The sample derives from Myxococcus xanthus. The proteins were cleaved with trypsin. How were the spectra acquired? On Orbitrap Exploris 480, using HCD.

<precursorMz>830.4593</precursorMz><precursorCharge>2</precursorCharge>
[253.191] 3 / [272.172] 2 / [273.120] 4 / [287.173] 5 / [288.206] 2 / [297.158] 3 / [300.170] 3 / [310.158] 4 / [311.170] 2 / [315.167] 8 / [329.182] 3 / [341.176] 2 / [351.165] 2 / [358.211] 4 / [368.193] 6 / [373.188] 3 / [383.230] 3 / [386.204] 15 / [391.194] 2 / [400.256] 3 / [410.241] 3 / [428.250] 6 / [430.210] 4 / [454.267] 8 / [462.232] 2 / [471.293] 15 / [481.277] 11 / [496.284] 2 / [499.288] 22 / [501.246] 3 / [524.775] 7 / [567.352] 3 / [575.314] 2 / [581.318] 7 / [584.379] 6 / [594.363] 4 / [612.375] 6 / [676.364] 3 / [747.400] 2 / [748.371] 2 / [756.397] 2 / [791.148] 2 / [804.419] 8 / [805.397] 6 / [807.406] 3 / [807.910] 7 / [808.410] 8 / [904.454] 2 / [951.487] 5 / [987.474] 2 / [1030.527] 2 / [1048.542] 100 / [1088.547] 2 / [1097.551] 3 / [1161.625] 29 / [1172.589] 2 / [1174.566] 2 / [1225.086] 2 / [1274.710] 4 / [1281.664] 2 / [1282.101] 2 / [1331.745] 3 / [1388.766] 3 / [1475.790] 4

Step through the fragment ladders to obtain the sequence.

The precursor ion at m/z 830.4593 carries charge 2+, so its neutral mass is 1658.904 Da.

The y series is read from the C-terminus and starts from water plus a proton (19.018):
y? 391.194: +372.176 = maybe W + W
y? 462.232: +71.038 = A
y? 575.314: +113.082 = L/I
y? 676.364: +101.050 = T
y? 747.400: +71.036 = A
y? 804.419: +57.019 = G
y? 951.487: +147.068 = F
y? 1048.542: +97.055 = P
y? 1161.625: +113.083 = L/I
y? 1274.710: +113.085 = L/I
y? 1331.745: +57.035 = G
y? 1388.766: +57.021 = G
y? 1475.790: +87.024 = S
The last y ion falls 184.12 short of MH+, which corresponds to a gap that fits A + L/I (order open)

b ladder, read from the N-terminal end, beginning with a proton (1.007):
b? 329.182: +328.175 = an unresolved gap
b? 386.204: +57.022 = G
b? 499.288: +113.084 = L/I
b? 612.375: +113.087 = L/I

So far the sequence reads [gap 184.12]SGGLLPFGATLA[gap 372.176], with masses in place of the unread parts. Read L as L or I.

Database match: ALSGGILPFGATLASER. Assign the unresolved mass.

Gap 184.12 -> AL (184.121)
Gap 372.176 -> SER (372.176)
Peptide mass: 1658.899 Da (calculated).

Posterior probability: 0.99
Interpreted peaks:
| m/z | ion |
|---|---|
| 391.19 | y3 |
| 462.23 | y4 |
| 575.31 | y5 |
| 676.36 | y6 |
| 747.40 | y7 |
| 804.42 | y8 |
| 951.49 | y9 |
| 1048.54 | y10 |
| 524.78 | y10^2 |
| 1161.63 | y11 |
| 581.32 | y11^2 |
| 1274.71 | y12 |
| 1331.75 | y13 |
| 1388.77 | y14 |
| 1475.79 | y15 |
| 329.18 | b4 |
| 386.20 | b5 |
| 499.29 | b6 |
| 612.38 | b7 |
| 373.19 | y3-H2O |
| 1030.53 | y10-H2O |
| 311.17 | b4-H2O |
| 368.19 | b5-H2O |
| 481.28 | b6-H2O |
| 594.36 | b7-H2O |
| 358.21 | a5 |
| 471.29 | a6 |
| 584.38 | a7 |
| 315.17 | LSGG internal |